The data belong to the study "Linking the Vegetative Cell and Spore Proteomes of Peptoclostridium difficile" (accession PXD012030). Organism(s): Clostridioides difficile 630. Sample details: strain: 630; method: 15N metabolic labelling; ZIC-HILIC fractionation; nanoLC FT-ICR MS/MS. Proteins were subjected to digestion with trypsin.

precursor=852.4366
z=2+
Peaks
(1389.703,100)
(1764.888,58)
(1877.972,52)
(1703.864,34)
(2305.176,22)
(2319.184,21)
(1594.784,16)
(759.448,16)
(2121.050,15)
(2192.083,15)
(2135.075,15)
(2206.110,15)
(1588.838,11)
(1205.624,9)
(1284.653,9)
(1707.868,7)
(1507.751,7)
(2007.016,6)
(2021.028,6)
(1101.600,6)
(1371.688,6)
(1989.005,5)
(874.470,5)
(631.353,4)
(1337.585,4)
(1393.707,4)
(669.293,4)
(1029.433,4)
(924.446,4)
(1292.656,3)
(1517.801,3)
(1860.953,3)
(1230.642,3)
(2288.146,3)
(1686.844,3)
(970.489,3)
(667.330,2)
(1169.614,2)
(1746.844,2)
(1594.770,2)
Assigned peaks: 1389.703 is y12 | 1703.864 is parent | 1588.838 is y14 | 1205.624 is y10 | 1284.653 is b12 | 1371.688 is y12-H2O | 924.446 is y7 | 1292.656 is y11 | 1517.801 is y13 | 1169.614 is b11
Peptide: DAKPSPAILFEDWSK - 0.99
Mods: none; Mass error: +1.2 ppm; Intensity explained: 36%; Backbone bonds with an ion: 8 of 14; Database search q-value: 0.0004; Source protein: ABC-type transport system, oligopeptide-family solute-binding protein (appA, Q183A6); Residues: 501-515; Organism: Clostridioides difficile; Neutral mass: 1702.859 Da; Residues whose order the peaks leave open: P6-I8, L9-E11, W13-K15